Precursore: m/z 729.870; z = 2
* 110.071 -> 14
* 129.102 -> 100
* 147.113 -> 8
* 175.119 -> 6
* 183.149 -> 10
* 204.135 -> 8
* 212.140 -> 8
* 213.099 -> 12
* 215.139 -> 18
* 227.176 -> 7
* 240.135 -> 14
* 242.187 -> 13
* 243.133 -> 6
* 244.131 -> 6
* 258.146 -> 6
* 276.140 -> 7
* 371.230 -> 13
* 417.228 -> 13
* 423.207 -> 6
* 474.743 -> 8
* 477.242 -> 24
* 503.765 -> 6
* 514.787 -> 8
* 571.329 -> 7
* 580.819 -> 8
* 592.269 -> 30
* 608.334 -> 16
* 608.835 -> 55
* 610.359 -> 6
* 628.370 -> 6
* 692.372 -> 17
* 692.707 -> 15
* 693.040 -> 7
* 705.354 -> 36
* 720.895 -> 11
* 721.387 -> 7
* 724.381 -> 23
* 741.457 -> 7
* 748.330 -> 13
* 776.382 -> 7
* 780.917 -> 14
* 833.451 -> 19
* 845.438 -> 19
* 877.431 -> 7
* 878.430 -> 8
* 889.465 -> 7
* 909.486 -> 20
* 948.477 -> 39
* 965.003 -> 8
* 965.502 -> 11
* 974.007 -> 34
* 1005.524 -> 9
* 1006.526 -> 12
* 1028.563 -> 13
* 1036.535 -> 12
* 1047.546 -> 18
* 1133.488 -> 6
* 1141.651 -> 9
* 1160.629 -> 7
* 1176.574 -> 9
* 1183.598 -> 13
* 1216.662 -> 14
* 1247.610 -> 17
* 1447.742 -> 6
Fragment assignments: 129.102 -> y1-H2O, 147.113 -> y1, 212.140 -> b2-CH4SO, 258.146 -> y2-H2O, 276.140 -> b2, 423.207 -> b3, 776.382 -> y7, 889.465 -> y8, 1036.535 -> y9, 1183.598 -> b10
Sequences that fit: {"M[Oxidation]KFFLDTANVEK": "90%"}
Mods: oxidation on M1; Chemical formula: C66H103N15O20S; Calculated monoisotopic mass: 1457.7225 Da; Residues the ladder does not order: M1-K2, D6-V10
Probable second peptide in the scan: LKEKEIGTELVDKLDSTNR (3+, m/z 730.07): 175.119 -> y1, 242.187 -> b2, 371.230 -> b3, 477.242 -> y4, 592.269 -> y5, 628.370 -> b5, 705.354 -> y6, 741.457 -> b6, 833.451 -> y7, 948.477 -> y8, 1028.563 -> b9, 1047.546 -> y9, 1141.651 -> b10, 1160.629 -> y10, 1447.742 -> y13

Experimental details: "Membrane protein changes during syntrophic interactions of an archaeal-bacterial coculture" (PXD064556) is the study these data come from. Species in the dataset: Nitratidesulfovibrio vulgaris str. Hildenborough and Methanococcus maripaludis S2. Sample details: treatment: monoculture; material: whole cells; medium: CCMA medium, anaerobic, 37 °C; time: stationary phase. Peptides were produced with trypsin as the protease. Run on Orbitrap Exploris 480, fragmented with HCD.